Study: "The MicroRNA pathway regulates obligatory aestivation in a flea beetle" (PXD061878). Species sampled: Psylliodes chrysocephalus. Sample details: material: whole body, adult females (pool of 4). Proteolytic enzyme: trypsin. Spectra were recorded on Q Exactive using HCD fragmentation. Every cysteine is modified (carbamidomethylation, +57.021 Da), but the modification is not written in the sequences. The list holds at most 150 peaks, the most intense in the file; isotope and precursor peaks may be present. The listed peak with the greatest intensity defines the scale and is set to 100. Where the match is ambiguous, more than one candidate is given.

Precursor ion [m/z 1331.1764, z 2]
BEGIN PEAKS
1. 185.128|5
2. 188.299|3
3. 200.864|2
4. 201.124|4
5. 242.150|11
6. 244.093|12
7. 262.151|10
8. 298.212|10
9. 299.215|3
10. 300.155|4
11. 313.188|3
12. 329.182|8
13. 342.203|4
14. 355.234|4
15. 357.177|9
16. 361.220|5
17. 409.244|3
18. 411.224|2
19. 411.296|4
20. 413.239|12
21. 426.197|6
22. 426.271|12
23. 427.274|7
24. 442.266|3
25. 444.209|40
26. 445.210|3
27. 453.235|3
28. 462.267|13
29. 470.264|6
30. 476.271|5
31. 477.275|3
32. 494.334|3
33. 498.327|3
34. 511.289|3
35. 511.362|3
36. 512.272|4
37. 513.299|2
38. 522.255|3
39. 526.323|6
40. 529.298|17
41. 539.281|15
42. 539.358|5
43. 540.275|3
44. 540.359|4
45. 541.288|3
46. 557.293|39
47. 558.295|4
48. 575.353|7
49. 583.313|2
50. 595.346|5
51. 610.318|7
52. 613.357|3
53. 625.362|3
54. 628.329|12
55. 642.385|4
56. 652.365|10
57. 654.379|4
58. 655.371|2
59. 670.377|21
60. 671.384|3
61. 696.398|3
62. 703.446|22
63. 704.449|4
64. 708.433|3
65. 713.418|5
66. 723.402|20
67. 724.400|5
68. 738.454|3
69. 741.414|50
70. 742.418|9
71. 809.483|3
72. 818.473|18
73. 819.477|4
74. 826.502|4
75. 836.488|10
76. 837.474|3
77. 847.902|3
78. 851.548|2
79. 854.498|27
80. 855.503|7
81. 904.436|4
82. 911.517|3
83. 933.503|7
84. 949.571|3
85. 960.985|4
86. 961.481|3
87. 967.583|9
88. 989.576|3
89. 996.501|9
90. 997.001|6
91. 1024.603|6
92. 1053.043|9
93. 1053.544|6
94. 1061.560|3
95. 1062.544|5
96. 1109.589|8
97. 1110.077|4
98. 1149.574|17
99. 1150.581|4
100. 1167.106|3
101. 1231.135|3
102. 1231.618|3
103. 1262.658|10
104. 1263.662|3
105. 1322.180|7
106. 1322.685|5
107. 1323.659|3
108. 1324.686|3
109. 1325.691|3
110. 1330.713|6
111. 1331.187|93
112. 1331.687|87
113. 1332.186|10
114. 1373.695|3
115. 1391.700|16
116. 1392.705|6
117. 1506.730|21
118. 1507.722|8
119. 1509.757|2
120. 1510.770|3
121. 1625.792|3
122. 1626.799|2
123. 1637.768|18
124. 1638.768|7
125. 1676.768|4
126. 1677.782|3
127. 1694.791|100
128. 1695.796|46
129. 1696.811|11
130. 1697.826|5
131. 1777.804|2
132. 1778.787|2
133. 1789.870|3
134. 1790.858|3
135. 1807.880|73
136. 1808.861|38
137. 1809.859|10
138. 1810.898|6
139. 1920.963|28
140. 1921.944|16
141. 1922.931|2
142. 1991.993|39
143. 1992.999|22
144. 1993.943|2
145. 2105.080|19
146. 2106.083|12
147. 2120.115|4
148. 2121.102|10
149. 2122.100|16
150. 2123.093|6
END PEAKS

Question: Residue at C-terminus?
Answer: Arginine, symbol R.

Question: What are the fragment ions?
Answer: 185.128 internal-IA | 201.124 b2+ | 242.150 internal-LQ | 244.093 internal-QD | 262.151 y2+ | 298.212 internal-IIA | 299.215 internal-IIA M+1 | 329.182 b3+ | 342.203 internal-DII | 355.234 internal-AILG | 357.177 internal-LQD | 361.220 y3+ | 411.296 internal-IIAI | 413.239 internal-DIIA | 426.197 b4-H2O+ | 444.209 b4+ | 445.210 b4+ M+1 | 462.267 y4+ | 470.264 internal-LQDI | 529.298 a5+ | 539.281 b5-H2O+ | 557.293 b5+ | 558.295 b5+ M+1 | 575.353 y5+ | 642.385 a6+ | 652.365 b6-H2O+ | 670.377 b6+ | 671.384 b6+ M+1 | 703.446 y6+ | 704.449 y6+ M+1 | 713.418 a7+ | 723.402 b7-H2O+ | 724.400 b7-H2O+ M+1 | 741.414 b7+ | 742.418 b7+ M+1 | 818.473 y7+ | 819.477 y7+ M+1 | 826.502 a8+ | 836.488 b8-H2O+ | 837.474 b8-NH3+ | 847.902 y15++ | 854.498 b8+ | 855.503 b8+ M+1 | 904.436 y16++ | 933.503 y8+ | 949.571 b9-H2O+ | 960.985 y17++ | 961.481 y17++ M+1 | 967.583 b9+ | 996.501 y18++ | 997.001 y18++ M+1 | 1024.603 b10+ | 1053.043 y19++ | 1053.544 y19++ M+1 | 1062.544 y9+ | 1109.589 y20++ | 1149.574 y10+ | 1150.581 y10+ M+1 | 1167.106 y21++ | 1231.135 y22++ | 1262.658 y11+ | 1263.662 y11+ M+1 | 1322.180 precursor-H2O++ | 1322.685 precursor-H2O++ M+1 | 1331.187 precursor++ | 1331.687 precursor++ M+1 | 1332.186 precursor++ M+2 | 1373.695 y12-H2O+ | 1391.700 y12+ | 1392.705 y12+ M+1 | 1506.730 y13+ | 1507.722 y13+ M+1 | 1637.768 y14+ | 1638.768 y14+ M+1 | 1676.768 y15-H2O+ | 1677.782 y15-H2O+ M+1 | 1694.791 y15+ | 1695.796 y15+ M+1 | 1696.811 y15+ M+2 | 1697.826 y15+ M+3 | 1789.870 y16-H2O+ | 1807.880 y16+ | 1920.963 y17+ | 1991.993 y18+ | 1992.999 y18+ M+1 | 2105.080 y19+ | 2106.083 y19+ M+1

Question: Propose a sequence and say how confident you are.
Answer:
1) SLQDIIAILGMDELSEDDKLTVSR - 0.90

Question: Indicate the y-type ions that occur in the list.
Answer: y2, y3, y4, y5, y6, y7, y8, y9, y10, y11, y12, y13, y14, y15, y16, y17, y18, y19, y20, y21 and y22.

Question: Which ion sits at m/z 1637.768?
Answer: That peak, m/z 1637.768, is y14+: the last 14 residues (MDELSEDDKLTVSR), charge 1+.